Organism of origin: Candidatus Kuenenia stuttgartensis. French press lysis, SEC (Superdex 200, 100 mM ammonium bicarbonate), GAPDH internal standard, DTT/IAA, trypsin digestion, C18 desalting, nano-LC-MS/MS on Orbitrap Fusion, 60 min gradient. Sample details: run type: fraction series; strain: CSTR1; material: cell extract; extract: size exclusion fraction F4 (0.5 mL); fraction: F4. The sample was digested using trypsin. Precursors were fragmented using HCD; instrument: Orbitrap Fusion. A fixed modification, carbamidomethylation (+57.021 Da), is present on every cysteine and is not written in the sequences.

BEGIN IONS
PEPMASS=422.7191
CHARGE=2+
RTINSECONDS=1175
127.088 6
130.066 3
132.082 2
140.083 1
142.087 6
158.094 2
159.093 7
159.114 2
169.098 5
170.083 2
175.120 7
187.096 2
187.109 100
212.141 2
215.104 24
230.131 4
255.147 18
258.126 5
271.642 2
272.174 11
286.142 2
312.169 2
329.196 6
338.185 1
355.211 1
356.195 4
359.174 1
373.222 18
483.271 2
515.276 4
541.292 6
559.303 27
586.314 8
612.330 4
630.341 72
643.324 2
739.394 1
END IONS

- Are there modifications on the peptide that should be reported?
  No, there is none to report.

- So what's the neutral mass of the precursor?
  843.424 Da, the result of (m/z minus 1.00728) times 2.

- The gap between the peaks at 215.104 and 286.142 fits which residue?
  Subtraction gives 71.038, which matches the residue mass of alanine (A) (71.037).

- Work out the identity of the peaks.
  y_1+: 175.12
y_2+: 272.17
y_3+: 373.22
y_4+: 559.30
y_5+: 630.34
b_2+: 215.10
b_3+: 286.14
y_1-NH3+: 158.09
y_2-NH3+: 255.15
y_3-H2O+: 355.21
y_3-NH3+: 356.20
y_4-H2O+: 541.29
y_4-NH3++: 271.64
y_5-H2O+: 612.33
a_2+: 187.11
internal AW-CO: 230.13
internal AW: 258.13
internal AWT: 359.17
imm. W: 159.09

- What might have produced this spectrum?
  #1 DVAWTPR, 99%

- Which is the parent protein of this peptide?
  Putative outer membrane protein (OMP) (KSMBR1_1628, Q1PZX1, Kuenenia stuttgartiensis), residues 398 to 404; the same sequence is also encoded elsewhere (other genes: 1).

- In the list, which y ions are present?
  y1, y2, y3, y4 and y5.

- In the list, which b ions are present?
  b2 and b3.